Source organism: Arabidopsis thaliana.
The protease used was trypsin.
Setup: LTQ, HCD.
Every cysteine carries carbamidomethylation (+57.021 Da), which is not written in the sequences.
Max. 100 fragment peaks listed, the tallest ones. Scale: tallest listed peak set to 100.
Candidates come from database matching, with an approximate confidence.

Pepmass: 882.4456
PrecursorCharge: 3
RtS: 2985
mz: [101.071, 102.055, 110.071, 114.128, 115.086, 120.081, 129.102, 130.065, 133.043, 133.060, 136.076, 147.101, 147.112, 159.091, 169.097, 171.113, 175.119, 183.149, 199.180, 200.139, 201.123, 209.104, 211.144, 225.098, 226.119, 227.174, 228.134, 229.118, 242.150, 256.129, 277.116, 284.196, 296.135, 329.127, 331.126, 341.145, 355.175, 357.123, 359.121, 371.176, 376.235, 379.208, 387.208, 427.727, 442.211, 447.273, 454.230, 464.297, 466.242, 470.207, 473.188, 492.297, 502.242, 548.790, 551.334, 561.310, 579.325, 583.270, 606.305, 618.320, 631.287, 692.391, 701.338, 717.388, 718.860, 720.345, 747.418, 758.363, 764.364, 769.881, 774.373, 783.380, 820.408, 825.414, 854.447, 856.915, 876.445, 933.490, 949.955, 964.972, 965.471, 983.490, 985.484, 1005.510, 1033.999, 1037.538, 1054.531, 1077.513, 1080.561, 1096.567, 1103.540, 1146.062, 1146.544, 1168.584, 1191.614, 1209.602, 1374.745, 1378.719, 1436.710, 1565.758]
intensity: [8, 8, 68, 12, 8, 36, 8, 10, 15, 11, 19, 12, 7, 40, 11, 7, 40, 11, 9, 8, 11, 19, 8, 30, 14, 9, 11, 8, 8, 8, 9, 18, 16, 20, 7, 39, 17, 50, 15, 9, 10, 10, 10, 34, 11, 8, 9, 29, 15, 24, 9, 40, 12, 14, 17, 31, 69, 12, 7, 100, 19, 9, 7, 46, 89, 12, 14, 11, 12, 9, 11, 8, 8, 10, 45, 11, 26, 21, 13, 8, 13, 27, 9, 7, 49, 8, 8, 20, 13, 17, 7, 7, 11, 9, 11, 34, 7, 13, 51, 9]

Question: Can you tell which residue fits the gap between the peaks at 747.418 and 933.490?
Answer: Peak-to-peak difference 186.072; matches tryptophan (W), residue mass 186.079.

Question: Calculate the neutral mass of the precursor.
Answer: (m/z − 1.00728) × 3 = 2644.315 Da.

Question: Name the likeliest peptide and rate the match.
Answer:
  IGIAHSPAWFEPQDLEHVGGSIER, 0.99

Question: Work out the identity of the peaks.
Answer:
175.119  y1
618.320  y6
717.388  y7
854.447  y8
427.727  y8++
983.490  y9
1096.567  y10
548.790  y10++
606.305  y11++
1436.710  y13
718.860  y13++
1565.758  y14
783.380  y14++
856.915  y15++
949.955  y16++
1033.999  y18++
1077.513  y19++
171.113  b2
284.196  b3
492.297  b5
579.325  b6
747.418  b8
933.490  b9
1080.561  b10
1209.602  b11
964.972  b17++
965.471  y9-H2O
774.373  y14-H2O++
464.297  a5
551.334  a6
876.445  prec-H2O+++
169.097  internal PA
201.123  internal SI
209.104  internal AH
225.098  internal HS
226.119  internal PQ
229.118  internal DL
242.150  internal GIA
256.129  internal SPA
277.116  internal FE
296.135  internal AHS
341.145  internal PQD
355.175  internal PAW
379.208  internal GIAH
442.211  internal SPAW
454.230  internal PQDL
502.242  internal PAWF
583.270  internal PQDLE
631.287  internal PAWFE
101.071  Q immonium
102.055  E immonium
110.071  H immonium
120.081  F immonium
159.091  W immonium

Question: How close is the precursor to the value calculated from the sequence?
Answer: Computed m/z 882.4417, giving +4.4 ppm error.

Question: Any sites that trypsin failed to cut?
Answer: None were missed.